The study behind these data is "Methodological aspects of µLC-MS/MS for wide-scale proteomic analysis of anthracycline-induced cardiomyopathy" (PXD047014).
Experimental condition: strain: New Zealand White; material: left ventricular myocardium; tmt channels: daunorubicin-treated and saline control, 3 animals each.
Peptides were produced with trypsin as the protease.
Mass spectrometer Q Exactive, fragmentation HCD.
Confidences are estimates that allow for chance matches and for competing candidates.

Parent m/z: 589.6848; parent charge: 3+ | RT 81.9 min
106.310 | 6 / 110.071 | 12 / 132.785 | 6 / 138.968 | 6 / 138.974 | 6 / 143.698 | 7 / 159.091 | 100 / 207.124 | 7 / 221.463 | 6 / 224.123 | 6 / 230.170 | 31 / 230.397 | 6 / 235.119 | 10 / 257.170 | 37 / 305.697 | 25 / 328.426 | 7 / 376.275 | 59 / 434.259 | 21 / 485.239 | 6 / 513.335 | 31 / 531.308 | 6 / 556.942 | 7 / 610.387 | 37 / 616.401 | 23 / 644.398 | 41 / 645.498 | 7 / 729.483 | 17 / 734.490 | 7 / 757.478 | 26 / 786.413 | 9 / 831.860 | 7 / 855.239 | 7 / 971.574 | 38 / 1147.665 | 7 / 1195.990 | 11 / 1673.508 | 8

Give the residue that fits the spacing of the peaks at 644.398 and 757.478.
It works out to 113.080, which fits leucine or isoleucine (L/I) (residue mass 113.084).

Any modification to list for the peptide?
Yes, as follows: a TMT 6/10/11-plex tag on the N-terminus and a TMT 6/10/11-plex tag on K11.

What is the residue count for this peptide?
11 residues long.

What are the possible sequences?
(tmt)-FGPLIVDWPHK(tmt) (prob. 99%)

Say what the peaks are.
immonium H 110.071, immonium W 159.091, internal-PH-CO 207.124, whole tag 230.170, internal-PH 235.119, y2²⁺ 257.170, y3²⁺ 305.697, y1 376.275, b2 434.259, y2 513.335, b3 531.308, y3 610.387, a4 616.401, b4 644.398, a5 729.483, b5 757.478, b7 971.574

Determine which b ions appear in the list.
b2, b3, b4, b5 and b7.

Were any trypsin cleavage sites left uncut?
Zero.

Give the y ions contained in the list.
y1, y2 and y3.